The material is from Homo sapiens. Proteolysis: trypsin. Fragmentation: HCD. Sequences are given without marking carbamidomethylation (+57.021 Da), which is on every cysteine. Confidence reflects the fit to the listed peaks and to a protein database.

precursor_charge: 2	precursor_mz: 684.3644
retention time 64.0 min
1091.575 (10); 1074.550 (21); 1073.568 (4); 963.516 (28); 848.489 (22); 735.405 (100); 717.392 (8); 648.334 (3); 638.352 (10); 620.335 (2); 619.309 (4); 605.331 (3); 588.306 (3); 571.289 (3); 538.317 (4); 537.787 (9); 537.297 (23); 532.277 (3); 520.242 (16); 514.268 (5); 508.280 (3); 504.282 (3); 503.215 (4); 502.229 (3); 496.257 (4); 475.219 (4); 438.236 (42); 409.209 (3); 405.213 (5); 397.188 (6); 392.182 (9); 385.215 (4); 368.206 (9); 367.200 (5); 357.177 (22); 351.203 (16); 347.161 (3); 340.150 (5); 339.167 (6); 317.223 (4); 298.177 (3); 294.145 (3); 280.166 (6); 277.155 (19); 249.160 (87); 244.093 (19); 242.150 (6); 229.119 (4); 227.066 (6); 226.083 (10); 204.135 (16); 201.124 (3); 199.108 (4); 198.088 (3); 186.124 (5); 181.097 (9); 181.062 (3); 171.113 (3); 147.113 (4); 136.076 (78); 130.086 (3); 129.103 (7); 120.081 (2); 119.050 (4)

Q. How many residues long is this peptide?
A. It contains 12 residues.

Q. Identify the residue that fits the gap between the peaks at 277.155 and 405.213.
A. Delta = 128.058; match: glutamine (Q) (residue mass 128.059).

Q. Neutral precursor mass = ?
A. 1366.714 Da, where the mass equals 2 times (m/z − 1.00728).

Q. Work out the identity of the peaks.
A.
  120.081 imm(F)
  129.103 y_1-H2O
  130.086 y_1-NH3
  136.076 imm(Y)
  147.113 y_1
  171.113 internal PT-CO
  181.097 internal PT-H2O
  186.124 y_2-H2O
  199.108 internal PT
  201.124 internal TV
  204.135 y_2
  229.119 internal DL
  242.150 internal LQ
  244.093 internal QD
  249.160 a_2
  277.155 b_2
  280.166 internal PTV-H2O
  298.177 internal PTV
  351.203 y_3
  357.177 internal LQD
  368.206 y_7++
  405.213 b_3
  438.236 y_4
  502.229 b_4-H2O
  503.215 b_4-NH3
  520.242 b_4
  532.277 internal PTVSF
  620.335 y_6-H2O
  638.352 y_6
  717.392 y_7-H2O
  735.405 y_7
  848.489 y_8
  963.516 y_9
  1073.568 y_10-H2O
  1074.550 y_10-NH3
  1091.575 y_10

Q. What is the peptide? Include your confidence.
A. YLQDLPTVSFGK - firm

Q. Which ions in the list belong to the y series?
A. y1, y2, y3, y4, y6, y7, y8, y9 and y10.

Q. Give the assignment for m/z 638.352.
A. At m/z 638.352 the ion is y_6, which denotes the last 6 residues (TVSFGK), charge 1+.

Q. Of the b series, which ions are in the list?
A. b2, b3 and b4.